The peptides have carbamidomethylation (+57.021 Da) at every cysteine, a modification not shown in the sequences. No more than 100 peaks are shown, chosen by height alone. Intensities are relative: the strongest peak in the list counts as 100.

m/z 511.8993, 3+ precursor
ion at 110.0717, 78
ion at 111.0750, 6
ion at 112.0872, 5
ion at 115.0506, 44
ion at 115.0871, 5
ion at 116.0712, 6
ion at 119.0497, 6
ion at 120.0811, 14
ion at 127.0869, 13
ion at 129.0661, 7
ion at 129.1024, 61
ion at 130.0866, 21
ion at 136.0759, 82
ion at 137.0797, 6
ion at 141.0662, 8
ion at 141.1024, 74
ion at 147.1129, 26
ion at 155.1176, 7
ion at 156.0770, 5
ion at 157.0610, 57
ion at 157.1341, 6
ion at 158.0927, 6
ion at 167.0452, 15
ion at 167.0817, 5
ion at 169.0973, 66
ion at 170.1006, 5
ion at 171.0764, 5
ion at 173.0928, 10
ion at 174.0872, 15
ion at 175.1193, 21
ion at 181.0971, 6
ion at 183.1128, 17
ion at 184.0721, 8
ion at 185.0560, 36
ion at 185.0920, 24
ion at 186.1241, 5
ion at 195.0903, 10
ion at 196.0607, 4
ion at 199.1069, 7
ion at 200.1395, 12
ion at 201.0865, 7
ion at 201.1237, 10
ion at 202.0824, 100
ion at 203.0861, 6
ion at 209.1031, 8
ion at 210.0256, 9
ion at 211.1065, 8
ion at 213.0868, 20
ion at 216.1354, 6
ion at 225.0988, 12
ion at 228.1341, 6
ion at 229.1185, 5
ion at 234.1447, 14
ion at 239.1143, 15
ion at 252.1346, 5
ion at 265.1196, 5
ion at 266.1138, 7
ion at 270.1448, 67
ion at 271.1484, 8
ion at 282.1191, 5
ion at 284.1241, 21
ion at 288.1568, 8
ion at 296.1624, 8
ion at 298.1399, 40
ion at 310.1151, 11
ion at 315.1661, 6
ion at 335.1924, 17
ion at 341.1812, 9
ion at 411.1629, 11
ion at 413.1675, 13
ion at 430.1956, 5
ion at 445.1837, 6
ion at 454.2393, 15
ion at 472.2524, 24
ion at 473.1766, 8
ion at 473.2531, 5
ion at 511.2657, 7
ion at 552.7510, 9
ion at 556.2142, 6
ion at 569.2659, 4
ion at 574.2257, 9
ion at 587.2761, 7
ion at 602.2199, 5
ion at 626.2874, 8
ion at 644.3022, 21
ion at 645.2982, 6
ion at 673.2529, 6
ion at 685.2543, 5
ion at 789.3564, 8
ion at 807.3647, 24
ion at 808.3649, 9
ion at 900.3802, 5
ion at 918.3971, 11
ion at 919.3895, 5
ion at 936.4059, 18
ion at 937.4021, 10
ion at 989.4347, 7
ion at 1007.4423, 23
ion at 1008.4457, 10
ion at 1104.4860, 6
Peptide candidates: {"SNLDPAEYGDHTSK": 0.99}
Calculated mass: 1532.6743 Da
Share of listed intensity explained: 68%
Bonds covered: 12 of 13
Observed mass: 1532.676 Da
Peak identities: 202.0824 = b(2), 136.0759 = immonium Y, 110.0717 = immonium H, 141.1024 = PA-CO internal, 169.0973 = PA internal, 129.1024 = y(1)-H2O, 298.1399 = b(3)-NH3, 185.0560 = b(2)-NH3, 147.1129 = y(1), 472.2524 = y(4), 185.0920 = DP-CO internal, 807.3647 = y(7), 1007.4423 = y(9), 284.1241 = DPA internal, 130.0866 = y(1)-NH3, 644.3022 = y(6), 213.0868 = DP internal, 936.4059 = y(8), 335.1924 = y(3), 239.1143 = HT internal, 454.2393 = y(4)-H2O, 174.0872 = a(2), 234.1447 = y(2), 413.1675 = b(4)-NH3, 200.1395 = NL-CO internal, 310.1151 = GDH internal, 918.3971 = y(8)-H2O, 411.1629 = GDHT internal, 201.1237 = LD-CO internal, 173.0928 = AE-CO internal, 1008.4457 = y(9) isotope, 937.4021 = y(8) isotope, 552.7510 = y(10)^2, 808.3649 = y(7) isotope, 789.3564 = y(7)-H2O, 184.0721 = b(2)-H2O, 473.1766 = YGDH internal, 626.2874 = y(6)-H2O, 201.0865 = AE internal, 587.2761 = y(5), 989.4347 = y(9)-H2O, 315.1661 = b(3), 111.0750 = immonium H isotope, 137.0797 = immonium Y isotope, 203.0861 = b(2) isotope, 1104.4860 = y(10), 216.1354 = y(2)-H2O, 228.1341 = NL internal, 229.1185 = LD internal, 170.1006 = PA internal isotope, 430.1956 = b(4), 473.2531 = y(4) isotope, 569.2659 = y(5)-H2O

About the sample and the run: The peptides result from digestion with trypsin. Fragmentation | HCD.